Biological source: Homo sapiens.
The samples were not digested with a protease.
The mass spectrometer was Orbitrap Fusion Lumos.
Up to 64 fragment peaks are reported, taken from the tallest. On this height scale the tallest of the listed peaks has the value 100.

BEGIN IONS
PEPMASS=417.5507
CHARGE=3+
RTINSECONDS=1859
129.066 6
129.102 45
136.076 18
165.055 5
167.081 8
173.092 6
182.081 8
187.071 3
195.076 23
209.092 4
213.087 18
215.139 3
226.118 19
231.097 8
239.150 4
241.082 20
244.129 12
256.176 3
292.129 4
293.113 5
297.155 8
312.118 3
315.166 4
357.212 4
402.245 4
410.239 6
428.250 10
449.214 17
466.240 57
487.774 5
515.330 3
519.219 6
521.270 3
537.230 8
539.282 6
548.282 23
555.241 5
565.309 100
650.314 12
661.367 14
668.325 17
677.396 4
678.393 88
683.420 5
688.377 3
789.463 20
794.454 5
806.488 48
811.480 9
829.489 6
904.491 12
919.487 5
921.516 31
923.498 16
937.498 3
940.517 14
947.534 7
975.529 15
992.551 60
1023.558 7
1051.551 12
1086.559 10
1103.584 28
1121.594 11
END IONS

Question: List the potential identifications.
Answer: EEADKLVRQY
Match confidence: 99%

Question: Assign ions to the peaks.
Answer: imm. Y at 136.076, y1 at 182.081, internal AD at 187.071, a2 at 231.097, b2-H2O at 241.082, internal DK at 244.129, internal VR at 256.176, y2-H2O at 292.129, y2-NH3 at 293.113, b3-H2O at 312.118, internal ADK at 315.166, internal DKL at 357.212, internal ADKL at 428.250, y3-NH3 at 449.214, y3 at 466.240, y8-H2O^2 at 487.774, y4-NH3 at 548.282, b5-H2O at 555.241, y4 at 565.309, y5-NH3 at 661.367, b6-H2O at 668.325, y5 at 678.393, y6-NH3 at 789.463, y6 at 806.488, y7-NH3 at 904.491, y7 at 921.516, b8-H2O at 923.498, y8-NH3 at 975.529, y8 at 992.551, b9-H2O at 1051.551, y9-H2O at 1103.584, y9 at 1121.594

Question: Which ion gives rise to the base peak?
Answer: Assignment for m/z 565.309: y4, i.e. the last 4 residues (VRQY), charge 1+.

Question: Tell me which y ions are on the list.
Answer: y1, y3, y4, y5, y6, y7, y8 and y9.